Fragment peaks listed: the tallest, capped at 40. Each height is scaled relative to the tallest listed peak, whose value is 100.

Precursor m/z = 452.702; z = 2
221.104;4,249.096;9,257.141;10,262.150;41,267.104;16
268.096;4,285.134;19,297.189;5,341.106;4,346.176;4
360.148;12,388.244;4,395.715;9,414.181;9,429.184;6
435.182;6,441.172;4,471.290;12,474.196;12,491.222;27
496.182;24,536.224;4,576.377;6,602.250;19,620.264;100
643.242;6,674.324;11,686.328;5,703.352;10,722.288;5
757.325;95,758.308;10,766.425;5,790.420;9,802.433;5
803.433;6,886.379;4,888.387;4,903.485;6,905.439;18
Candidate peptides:
  FHENDSR	0.99
Mods: none | Chemical formula: C37H53N13O14 | Explained intensity: 66% | Order not fixed by the main ion series: N4-D5, S6-R7
Fragment matches: a2 (257.141); y2 (262.150); b2 (285.134); y3-17 (360.148); b3 (414.181); y4-17 (474.196); y4 (491.222); internal HEND (496.182); y5-18 (602.250); y5 (620.264); b5 (643.242); y6 (757.325)

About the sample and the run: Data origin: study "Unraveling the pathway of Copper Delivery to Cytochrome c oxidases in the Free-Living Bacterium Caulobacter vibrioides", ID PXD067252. Organism: Caulobacter vibrioides NA1000. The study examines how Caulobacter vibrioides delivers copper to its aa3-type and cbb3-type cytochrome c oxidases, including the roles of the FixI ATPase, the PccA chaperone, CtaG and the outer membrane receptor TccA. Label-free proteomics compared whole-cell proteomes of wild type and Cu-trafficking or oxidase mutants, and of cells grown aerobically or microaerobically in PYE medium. Sample conditions: strain: NA1000; material: whole cells. Proteolysis was carried out with trypsin. Measured on timsTOF Pro.